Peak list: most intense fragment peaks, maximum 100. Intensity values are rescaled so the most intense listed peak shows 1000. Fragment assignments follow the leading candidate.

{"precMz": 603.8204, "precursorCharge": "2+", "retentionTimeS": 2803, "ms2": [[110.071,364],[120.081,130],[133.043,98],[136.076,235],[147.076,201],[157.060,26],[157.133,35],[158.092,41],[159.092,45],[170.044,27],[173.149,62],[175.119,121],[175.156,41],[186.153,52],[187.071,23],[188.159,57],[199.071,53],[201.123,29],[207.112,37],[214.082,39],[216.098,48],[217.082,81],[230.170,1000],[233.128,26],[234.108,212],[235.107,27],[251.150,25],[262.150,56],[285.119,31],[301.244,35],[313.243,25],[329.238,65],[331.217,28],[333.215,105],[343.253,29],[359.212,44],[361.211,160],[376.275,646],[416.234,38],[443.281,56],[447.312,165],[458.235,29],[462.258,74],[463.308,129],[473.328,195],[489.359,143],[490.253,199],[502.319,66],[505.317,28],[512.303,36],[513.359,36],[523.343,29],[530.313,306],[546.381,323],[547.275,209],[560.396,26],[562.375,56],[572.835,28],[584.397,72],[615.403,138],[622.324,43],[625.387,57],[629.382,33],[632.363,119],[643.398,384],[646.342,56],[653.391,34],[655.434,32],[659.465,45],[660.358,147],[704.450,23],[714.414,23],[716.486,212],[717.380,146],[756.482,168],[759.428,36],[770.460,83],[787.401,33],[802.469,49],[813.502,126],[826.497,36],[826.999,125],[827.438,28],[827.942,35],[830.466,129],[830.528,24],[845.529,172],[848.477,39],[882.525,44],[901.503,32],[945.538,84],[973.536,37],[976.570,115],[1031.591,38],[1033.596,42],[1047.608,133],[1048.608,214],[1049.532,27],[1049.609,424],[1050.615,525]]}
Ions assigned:
147.076  y1 +Q
234.108  y2 +S
329.238  b1 +(+229.16)-V
443.281  b2 +N
530.313  b3 +S
643.398  b4 +I
756.482  b5 +L
813.502  b6 +G
973.536  b7 +C(+57.02)
216.098  y2-H2O
217.082  y2-NH3
512.303  b3-H2O
625.387  b4-H2O
301.244  a1
502.319  a3
615.403  a4
945.538  a7
133.043  imm C(cam)
230.170  tag ion
Possible sequences:
1. (+229.16)-VNSILGC(+57.02)SQ: 0.99
Mods: a TMT 6/10/11-plex tag on the N-terminus and carbamidomethylation on C7 | Molecular formula: C47[13C]4H88N13[15N]O17S | Intensity explained: 29% | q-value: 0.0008 | Stretches of unproven order: none
Further peaks fit a co-eluting peptide: (+229.16)-MEGIGLK(+229.16) [z=2] - y1 376.275, y2 489.359, b2 490.253, y3 546.381, b3 547.275, y4 659.465, b4 660.358, y5 716.486, b5 717.380, b6 830.466, y6 845.529

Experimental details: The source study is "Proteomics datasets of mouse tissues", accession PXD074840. Sample species: Mus musculus. The sample: strain: C57BL/6N; sex: male and female mixed in TMT set. The digest was prepared with trypsin. Instrument: Orbitrap Exploris 240 (fragmentation by HCD).